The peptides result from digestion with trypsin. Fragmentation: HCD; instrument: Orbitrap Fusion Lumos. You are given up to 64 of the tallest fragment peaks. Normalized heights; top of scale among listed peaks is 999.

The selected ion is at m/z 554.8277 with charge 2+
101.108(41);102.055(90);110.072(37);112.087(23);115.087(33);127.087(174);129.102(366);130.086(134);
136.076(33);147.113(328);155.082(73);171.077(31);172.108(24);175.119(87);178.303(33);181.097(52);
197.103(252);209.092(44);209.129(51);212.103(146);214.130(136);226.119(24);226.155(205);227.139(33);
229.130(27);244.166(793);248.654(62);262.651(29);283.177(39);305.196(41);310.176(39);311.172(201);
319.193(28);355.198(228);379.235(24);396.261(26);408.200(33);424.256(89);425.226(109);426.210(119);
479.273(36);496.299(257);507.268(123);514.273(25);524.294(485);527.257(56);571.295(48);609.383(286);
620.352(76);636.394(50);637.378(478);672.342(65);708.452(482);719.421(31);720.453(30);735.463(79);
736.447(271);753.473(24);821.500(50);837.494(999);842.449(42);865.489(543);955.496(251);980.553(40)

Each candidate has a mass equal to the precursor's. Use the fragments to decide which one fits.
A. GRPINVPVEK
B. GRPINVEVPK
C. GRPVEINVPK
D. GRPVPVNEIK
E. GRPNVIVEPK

Candidate E.

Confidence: firm, 99%
Peak annotations:
mz,ion
147.11,y1
244.17,y2
214.13,b2
425.23,b4
524.29,b5
262.65,b5++
637.38,b6
319.19,b6++
736.45,b7
865.49,b8
129.10,y1-H2O
130.09,y1-NH3
226.16,y2-H2O
227.14,y2-NH3
355.20,y3-H2O
197.10,b2-NH3
408.20,b4-NH3
507.27,b5-NH3
620.35,b6-NH3
719.42,b7-NH3
496.30,a5
609.38,a6
708.45,a7
837.49,a8
212.10,int(PN)
311.17,int(PNV)
424.26,int(PNVI)
101.11,immonium K
102.06,immonium E
112.09,immonium R-NH3